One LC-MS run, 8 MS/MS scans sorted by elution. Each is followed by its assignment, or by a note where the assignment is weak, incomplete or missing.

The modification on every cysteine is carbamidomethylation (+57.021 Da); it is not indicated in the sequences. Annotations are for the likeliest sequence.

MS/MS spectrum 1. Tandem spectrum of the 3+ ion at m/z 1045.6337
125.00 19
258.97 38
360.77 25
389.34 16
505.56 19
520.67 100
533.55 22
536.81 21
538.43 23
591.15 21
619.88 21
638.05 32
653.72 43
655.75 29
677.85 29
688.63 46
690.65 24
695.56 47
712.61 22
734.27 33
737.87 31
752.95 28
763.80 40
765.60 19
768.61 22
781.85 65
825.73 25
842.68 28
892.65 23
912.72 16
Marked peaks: no ion series assigned
Best match: unidentified

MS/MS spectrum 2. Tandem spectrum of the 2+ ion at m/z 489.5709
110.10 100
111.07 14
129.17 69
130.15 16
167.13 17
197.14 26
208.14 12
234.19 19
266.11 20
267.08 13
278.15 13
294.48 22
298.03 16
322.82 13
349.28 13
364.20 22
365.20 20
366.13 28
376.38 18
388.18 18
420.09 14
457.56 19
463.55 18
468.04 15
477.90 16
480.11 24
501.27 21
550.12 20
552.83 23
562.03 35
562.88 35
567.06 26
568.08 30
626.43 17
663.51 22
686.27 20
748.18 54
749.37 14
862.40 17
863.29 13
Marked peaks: no ion series assigned
Best match: no peptide assigned

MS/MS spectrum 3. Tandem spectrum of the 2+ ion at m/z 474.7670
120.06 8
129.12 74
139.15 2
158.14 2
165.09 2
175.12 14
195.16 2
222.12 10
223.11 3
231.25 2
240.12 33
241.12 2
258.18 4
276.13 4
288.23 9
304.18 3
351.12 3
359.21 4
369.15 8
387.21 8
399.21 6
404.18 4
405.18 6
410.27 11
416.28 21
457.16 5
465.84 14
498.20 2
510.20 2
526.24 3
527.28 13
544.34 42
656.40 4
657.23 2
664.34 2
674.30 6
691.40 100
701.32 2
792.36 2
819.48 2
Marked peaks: 175.12 y1, 288.23 y2, 416.28 y3, 544.34 y4, 691.40 y5, 819.48 y6, 410.27 y6++, 258.18 b2, 405.18 b3, 158.14 y1-NH3, 399.21 y3-NH3, 527.28 y4-NH3, 674.30 y5-NH3, 240.12 b2-H2O, 387.21 b3-H2O, 465.84 prec-H2O++, 120.06 imm F
Best match: EKFQQLR, confident

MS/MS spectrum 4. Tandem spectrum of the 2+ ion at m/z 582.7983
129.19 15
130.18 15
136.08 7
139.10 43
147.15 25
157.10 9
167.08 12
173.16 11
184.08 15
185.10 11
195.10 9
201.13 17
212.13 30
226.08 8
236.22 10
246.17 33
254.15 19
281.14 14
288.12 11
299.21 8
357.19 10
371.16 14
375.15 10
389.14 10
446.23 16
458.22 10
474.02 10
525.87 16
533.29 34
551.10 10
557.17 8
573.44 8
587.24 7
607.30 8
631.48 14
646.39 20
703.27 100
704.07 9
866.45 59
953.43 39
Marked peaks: no ion series assigned
Best match: no reliable match

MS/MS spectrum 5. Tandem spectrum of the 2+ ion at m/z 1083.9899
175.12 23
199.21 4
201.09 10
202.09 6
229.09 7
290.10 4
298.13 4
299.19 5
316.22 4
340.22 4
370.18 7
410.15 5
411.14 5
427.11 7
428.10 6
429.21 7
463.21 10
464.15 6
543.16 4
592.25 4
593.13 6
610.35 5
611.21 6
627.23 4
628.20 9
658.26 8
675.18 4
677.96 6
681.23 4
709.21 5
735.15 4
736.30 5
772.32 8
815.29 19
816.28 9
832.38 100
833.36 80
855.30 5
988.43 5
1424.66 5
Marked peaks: no ion series assigned
Best match: none found

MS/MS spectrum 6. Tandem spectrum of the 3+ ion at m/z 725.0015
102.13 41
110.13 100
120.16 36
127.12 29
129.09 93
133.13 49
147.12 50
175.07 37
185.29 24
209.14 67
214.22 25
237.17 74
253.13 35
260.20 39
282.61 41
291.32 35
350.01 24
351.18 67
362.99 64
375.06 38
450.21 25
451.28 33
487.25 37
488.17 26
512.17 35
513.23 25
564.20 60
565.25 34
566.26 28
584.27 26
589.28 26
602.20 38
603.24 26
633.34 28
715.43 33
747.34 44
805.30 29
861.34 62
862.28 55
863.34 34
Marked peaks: no ion series assigned
Best match: none found

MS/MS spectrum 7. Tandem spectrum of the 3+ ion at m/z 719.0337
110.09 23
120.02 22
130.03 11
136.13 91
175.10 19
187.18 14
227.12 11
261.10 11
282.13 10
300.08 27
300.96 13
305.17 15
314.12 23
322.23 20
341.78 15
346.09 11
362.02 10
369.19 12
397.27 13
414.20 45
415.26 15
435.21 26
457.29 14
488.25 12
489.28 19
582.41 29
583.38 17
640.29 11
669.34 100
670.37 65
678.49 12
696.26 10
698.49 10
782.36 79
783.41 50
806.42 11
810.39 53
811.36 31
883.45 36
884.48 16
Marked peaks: 175.10 y1, 322.23 y2, 435.21 y3, 582.41 y4, 669.34 y5, 782.36 y6, 883.45 y7, 414.20 b3, 640.29 b5, 810.39 b7, 305.17 y2-NH3, 678.49 b12-H2O++, 110.09 imm H, 120.02 imm F, 136.13 imm Y, 415.26 b3 M+1, 783.41 y6 M+1, 811.36 b7 M+1, 884.48 y7 M+1
Best match: YLHPEGLPSDYTISFLFR, confident

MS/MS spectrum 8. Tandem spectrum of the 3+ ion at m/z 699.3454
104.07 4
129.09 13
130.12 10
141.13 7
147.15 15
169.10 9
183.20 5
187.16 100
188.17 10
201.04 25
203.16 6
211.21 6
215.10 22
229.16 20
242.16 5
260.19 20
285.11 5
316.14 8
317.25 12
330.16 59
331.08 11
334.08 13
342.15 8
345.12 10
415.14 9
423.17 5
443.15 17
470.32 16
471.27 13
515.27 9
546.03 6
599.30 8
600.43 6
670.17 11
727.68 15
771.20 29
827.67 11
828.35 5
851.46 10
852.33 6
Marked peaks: no ion series assigned
Best match: not identified

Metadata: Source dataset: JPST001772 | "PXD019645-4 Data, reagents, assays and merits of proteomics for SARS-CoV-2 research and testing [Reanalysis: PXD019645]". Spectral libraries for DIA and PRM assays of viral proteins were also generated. Cell lysates digested, fractionated, analysed by LC-MS/MS on an Orbitrap Fusion Lumos. Proteins were subjected to digestion with trypsin. Recorded on Orbitrap Fusion Lumos. Expect fragment mass errors of up to 0.5 m/z.